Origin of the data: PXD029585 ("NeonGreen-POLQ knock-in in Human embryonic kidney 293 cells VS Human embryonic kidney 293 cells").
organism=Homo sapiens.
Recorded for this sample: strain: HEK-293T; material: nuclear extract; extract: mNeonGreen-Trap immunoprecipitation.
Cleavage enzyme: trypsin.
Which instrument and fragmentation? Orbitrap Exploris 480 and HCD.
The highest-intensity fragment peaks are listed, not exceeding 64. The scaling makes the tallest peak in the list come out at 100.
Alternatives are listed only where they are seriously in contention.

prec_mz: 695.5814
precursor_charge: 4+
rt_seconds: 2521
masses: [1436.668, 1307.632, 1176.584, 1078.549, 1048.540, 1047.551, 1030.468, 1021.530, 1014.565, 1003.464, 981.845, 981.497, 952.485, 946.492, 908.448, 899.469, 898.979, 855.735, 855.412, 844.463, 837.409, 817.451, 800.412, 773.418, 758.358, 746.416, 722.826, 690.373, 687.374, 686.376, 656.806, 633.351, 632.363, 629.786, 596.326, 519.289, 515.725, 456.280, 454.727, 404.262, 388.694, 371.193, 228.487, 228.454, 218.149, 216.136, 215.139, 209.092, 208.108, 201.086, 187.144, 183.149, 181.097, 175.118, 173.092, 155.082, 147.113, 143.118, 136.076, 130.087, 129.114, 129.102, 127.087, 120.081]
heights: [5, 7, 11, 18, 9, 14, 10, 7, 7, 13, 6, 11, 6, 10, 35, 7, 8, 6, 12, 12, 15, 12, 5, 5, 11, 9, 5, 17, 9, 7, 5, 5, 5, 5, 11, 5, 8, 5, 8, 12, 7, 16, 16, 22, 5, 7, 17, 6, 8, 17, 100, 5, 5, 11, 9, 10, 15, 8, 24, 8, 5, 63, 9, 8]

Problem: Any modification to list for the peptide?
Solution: No reportable modification.

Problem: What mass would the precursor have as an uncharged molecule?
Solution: The m/z less the proton mass (1.00728), all multiplied by 4, is 2778.296 Da.

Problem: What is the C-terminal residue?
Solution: K, that is, lysine.

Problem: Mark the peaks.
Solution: 147.113 [y1 +K] | 404.262 [y3 +TR] | 519.289 [y4 +D] | 746.416 [y6 +NL] | 817.451 [y7 +A] | 946.492 [y8 +E] | 1047.551 [y9 +T] | 1176.584 [y10 +E] | 1307.632 [y11 +M] | 1436.668 [y12 +E] | 1003.464 [y18^2] | 855.735 [y23^3] | 215.139 [b2 +TI] | 129.102 [y1-H2O] | 130.087 [y1-NH3] | 187.144 [a2] | 129.114 [immonium R]

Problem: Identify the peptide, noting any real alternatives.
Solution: TITSQDKPSGNDVEMETEANLDTRK (confident, 99%)
Likely co-fragmented peptide: AEIGIAM[Oxidation]GSGTAVAK [z=2] - 201.086 [b2] | 218.149 [y2] | 371.193 [b4] | 690.373 [y8] | 837.409 [y9] | 908.448 [y10] | 1021.530 [y11]